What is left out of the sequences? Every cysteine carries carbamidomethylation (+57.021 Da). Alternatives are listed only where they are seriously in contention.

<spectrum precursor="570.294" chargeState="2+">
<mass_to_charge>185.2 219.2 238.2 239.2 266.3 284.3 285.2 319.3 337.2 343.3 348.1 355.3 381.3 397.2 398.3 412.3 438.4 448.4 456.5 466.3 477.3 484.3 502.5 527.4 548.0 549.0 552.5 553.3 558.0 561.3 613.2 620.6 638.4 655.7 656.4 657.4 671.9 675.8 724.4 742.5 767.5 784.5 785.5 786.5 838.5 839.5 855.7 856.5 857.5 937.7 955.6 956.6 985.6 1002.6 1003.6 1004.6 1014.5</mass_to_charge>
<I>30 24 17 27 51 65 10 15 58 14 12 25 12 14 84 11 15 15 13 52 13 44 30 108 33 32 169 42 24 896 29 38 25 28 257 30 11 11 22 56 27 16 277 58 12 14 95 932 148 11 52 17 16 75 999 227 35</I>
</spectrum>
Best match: K(+8)FAEEENVR(+10)
Confidence in the match: secure
PTMs: a heavy SILAC label on K1 and a heavy SILAC label on R9; Molecular formula: C36[13C]12H76N8[15N]6O17; Monoisotopic mass: 1138.5738 Da; Share of listed intensity explained: 81%; Cleavages seen: 7 of 8; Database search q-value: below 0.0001; Precursor neutral mass: 1138.573 Da; Order taken from the database: N7-V8
Fragment ions: 1003.6 = y8; 856.5 = y7; 561.3 = precursor-18(2+); 785.5 = y6; 656.4 = y5; 1004.6 = y8 13C; 857.5 = y7 13C; 527.4 = y4; 398.3 = y3; 786.5 = y6 13C; 337.2 = b3-18; 742.5 = b6; 955.6 = b8; 466.3 = b4-18; 484.3 = b4; 185.2 = y1; 657.4 = y5 13C; 502.5 = y8(2+); 767.5 = y6-18; 638.4 = y5-18; 355.3 = b3; 724.4 = b6-18; 956.6 = b8 13C

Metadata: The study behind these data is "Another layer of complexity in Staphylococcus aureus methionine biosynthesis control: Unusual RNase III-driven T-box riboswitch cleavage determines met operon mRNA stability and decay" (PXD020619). The biological source of the sample is Staphylococcus aureus subsp. aureus str. Newman. Sample details: strain: Newman; material: cells; medium: chemically defined medium without methionine; treatment: methionine addition after methionine deprivation; dose: 10 mM methionine. Proteins were proteolysed with trypsin. Fragment m/z values are accurate only to about 0.5.